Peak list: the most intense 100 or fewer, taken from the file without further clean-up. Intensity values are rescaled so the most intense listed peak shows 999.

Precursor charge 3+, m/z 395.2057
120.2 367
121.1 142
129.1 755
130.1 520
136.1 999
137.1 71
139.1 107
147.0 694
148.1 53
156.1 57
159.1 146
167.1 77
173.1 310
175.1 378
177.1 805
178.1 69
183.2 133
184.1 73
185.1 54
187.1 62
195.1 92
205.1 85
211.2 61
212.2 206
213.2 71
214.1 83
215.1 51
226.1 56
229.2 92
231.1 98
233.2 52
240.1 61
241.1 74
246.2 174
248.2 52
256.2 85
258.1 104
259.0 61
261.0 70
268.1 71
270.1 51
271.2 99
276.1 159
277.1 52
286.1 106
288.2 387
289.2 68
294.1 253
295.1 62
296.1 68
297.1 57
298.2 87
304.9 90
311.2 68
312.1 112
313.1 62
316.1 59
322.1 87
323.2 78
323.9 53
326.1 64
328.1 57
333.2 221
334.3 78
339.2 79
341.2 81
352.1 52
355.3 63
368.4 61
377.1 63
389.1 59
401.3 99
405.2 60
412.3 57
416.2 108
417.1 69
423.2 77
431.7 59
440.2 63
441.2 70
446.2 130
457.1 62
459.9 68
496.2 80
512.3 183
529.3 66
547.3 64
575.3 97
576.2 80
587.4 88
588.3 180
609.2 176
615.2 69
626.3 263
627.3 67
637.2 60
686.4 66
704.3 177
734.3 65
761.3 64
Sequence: GFM(+15.99)KEELSVK
Estimated confidence: confident, 99%
Modifications: oxidation on M3
Chemical formula: C52H86N12O17S
Calculated mass: 1182.5955 Da
Share of listed intensity explained: 32%
From protein: Cystathionine beta-synthase (Cbs, P32232)
Protein positions: 392-401
Precursor neutral mass: 1182.595 Da
Order taken from the database: G1-F2
Peak assignments: 147.0 = y1, 246.2 = y2, 333.2 = y3, 446.2 = y4, 575.3 = y5, 288.2 = y5(2+), 704.3 = y6, 205.1 = b2, 352.1 = b3, 609.2 = b5, 129.1 = y1-18, 229.2 = y2-17, 187.1 = b2-18, 177.1 = a2, 120.2 = Imm-F

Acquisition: Source species: Rattus norvegicus. The sample: strain: Sprague Dawley; material: ventral tegmental area tissue; extract: RIPA lysate, SDS-PAGE in-gel trypsin digest. The peptides were measured on Orbitrap Fusion Lumos. Low-resolution MS/MS; allow 0.5 m/z on fragment masses.